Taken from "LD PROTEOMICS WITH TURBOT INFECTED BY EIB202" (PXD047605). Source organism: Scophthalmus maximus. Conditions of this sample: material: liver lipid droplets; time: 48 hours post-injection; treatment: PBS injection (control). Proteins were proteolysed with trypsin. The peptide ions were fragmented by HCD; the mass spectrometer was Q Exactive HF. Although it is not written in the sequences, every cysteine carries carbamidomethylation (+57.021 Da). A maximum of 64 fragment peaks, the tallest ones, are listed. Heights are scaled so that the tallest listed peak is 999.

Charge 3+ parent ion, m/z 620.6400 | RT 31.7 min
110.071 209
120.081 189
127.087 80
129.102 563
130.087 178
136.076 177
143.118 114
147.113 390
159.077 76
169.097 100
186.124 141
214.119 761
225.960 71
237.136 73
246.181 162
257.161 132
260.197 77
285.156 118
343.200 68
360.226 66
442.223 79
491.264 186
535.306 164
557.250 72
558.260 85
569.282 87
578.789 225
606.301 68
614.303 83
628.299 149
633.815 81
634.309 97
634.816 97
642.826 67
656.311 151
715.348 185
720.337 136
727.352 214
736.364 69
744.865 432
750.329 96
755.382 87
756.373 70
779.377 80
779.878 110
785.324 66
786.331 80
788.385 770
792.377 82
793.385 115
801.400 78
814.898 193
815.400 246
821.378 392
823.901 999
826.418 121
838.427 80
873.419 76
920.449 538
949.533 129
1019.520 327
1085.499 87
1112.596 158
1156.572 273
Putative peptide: GGVASGFQHVVTNDMNVK (prob. 0.99)
PTMs: none | Formula: C79H126N24O26S | Precursor mass error: -0.8 ppm | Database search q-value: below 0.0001
Fragment assignments: 823.901 [y15++], 788.385 [y14++], 214.119 [b3], 129.102 [y1-H2O], 920.449 [y8], 744.865 [y13++], 821.378 [y7], 147.113 [y1], 1019.520 [y9], 1156.572 [y10], 815.400 [y15-NH3++], 578.789 [y10++], 110.071 [immonium H], 814.898 [y15-H2O++], 120.081 [immonium F], 491.264 [y4], 130.087 [y1-NH3], 246.181 [y2], 186.124 [a3], 720.337 [y6], 257.161 [a4], 285.156 [b4], 779.878 [y14-NH3++], 634.816 [y11-NH3++ isotope], 634.309 [y11-NH3++], 558.260 [b7-H2O], 633.815 [y11-H2O++], 779.377 [y14-H2O++], 159.077 [internal-AS], 237.136 [internal-HV], 736.364 [y13-NH3++], 343.200 [y3-NH3], 606.301 [y5], 642.826 [y11++], 360.226 [y3]